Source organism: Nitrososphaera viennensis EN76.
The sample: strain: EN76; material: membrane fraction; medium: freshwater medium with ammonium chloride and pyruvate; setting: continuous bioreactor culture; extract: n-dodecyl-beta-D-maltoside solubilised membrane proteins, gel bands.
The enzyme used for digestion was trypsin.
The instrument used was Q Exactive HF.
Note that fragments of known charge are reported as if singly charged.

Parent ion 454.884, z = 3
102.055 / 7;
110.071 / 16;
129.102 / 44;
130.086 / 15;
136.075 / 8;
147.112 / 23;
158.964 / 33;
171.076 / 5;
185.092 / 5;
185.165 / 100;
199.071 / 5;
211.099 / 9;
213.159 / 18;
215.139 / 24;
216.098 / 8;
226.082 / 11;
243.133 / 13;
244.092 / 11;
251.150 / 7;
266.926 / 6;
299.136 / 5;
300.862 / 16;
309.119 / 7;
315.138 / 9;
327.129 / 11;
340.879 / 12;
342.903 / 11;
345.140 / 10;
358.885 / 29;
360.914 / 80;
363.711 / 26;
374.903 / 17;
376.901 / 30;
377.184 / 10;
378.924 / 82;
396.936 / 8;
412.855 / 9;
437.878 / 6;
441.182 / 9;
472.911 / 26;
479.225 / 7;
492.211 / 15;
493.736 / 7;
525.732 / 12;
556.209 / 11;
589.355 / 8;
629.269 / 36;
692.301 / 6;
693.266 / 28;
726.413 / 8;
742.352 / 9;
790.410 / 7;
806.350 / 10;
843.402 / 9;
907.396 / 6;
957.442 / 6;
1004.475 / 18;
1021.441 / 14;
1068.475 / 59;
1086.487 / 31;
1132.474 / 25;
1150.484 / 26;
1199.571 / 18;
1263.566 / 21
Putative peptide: VIENTLHDM[+15.9949]M[+15.9949]K [firm]
Modified residues: oxidation on M9 and oxidation on M10; Chemical formula: C56H95N15O20S2; Theoretical neutral mass: 1361.6319 Da; Explained intensity: 45%; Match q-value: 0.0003
Fragment matches: immonium E = 102.055, immonium H = 110.071, y1-H2O = 129.102, y1-NH3 = 130.086, y1 = 147.112, a2 = 185.165, b2 = 213.159, internal-ENT-H2O = 327.129, internal-ENT = 345.140, y3-CH4SO = 377.184, y3 = 441.182, y4-CH4SO = 492.211, y4 = 556.209, y5-CH4SO = 629.269, y5 = 693.266, y6-CH4SO = 742.352, b7-NH3 = 790.410, y6 = 806.350, y7-CH4SO = 843.402, y7 = 907.396, y8-CH4SO = 957.442, y8 = 1021.441, y9-CH4SO = 1086.487, y9-H2O = 1132.474, y9 = 1150.484, y10-CH4SO = 1199.571, y10 = 1263.566